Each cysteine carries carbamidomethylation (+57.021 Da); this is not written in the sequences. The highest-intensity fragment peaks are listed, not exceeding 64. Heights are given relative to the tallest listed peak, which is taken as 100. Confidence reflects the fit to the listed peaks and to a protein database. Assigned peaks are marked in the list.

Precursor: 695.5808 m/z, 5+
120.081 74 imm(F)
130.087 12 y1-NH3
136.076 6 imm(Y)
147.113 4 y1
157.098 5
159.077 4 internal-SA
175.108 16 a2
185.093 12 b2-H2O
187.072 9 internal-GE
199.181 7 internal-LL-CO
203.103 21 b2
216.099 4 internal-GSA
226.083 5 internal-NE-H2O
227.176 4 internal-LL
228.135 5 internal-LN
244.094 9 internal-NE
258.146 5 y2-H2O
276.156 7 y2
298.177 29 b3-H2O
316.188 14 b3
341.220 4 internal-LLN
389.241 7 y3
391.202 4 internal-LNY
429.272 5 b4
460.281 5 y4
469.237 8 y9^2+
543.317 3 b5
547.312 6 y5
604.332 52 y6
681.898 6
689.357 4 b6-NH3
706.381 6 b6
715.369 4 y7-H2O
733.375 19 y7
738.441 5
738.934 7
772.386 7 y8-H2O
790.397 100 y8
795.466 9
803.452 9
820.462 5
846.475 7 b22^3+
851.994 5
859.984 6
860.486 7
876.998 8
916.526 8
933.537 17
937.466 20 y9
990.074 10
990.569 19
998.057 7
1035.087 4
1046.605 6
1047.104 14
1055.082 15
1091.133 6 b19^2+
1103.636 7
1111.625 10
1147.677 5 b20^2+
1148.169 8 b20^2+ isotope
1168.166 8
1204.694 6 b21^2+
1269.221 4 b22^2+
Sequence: TTLLNYILTEQHSKRVAVILNEFGEGSALEK 0.99
Modifications: none | Calculated monoisotopic mass: 3472.8566 Da | Error: +3.2 ppm | Share of listed intensity explained: 73% | Bond coverage: 17 of 30 | Stretches of unproven order: I7-I19

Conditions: Organism: Homo sapiens. Proteins were subjected to digestion with trypsin. Fragmented using HCD.